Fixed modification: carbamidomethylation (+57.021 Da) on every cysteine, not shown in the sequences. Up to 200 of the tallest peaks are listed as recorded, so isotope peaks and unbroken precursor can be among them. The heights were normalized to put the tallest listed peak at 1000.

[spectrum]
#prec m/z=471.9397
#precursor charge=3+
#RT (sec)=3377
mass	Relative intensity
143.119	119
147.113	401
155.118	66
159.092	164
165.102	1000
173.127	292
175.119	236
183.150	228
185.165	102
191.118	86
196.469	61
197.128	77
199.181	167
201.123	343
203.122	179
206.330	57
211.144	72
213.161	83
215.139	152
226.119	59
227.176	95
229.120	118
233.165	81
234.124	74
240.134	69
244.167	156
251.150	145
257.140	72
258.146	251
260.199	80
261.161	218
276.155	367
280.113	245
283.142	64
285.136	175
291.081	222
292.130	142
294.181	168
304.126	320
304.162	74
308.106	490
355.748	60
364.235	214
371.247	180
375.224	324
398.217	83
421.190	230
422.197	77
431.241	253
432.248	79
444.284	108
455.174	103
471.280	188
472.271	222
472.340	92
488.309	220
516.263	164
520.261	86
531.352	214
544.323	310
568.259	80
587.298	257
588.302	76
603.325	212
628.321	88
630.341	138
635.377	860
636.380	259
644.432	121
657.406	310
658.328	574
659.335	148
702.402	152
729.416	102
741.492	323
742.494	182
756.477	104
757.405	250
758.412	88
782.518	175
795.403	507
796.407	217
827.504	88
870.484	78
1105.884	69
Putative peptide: MREVAAVLLHFK, confident, 99%
Mods: none
Chemical formula: C65H108N18O15S
Intensity explained: 23%
Bonds covered: 8 of 11
Source protein: Exocyst complex component 5 (EXOC5, F1MC71)
Residues: 244-255
Neutral mass: 1412.797 Da
Explained peaks: {"658.328": "b6", "147.113": "y1", "657.406": "y5", "544.323": "y4", "587.298": "b5", "431.241": "y3", "757.405": "b7", "364.235": "int. LLH", "294.181": "y2", "516.263": "b4", "659.335": "b6 isotope", "630.341": "a6", "756.477": "y6", "827.504": "y7", "758.412": "b7 isotope", "398.217": "int. LHF", "432.248": "y3 isotope", "870.484": "b8", "588.302": "b5 isotope"}

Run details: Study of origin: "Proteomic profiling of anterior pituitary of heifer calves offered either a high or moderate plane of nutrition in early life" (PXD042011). The biological source of the sample is Bos taurus. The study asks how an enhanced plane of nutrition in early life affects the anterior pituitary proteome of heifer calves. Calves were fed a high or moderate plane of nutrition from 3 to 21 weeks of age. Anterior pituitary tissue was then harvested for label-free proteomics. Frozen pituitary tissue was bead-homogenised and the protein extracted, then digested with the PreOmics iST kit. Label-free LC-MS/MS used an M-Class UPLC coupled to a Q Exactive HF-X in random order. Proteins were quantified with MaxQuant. Experimental condition: material: anterior pituitary; time: 21 weeks of age. Protease for the digest: trypsin. Fragmentation | HCD.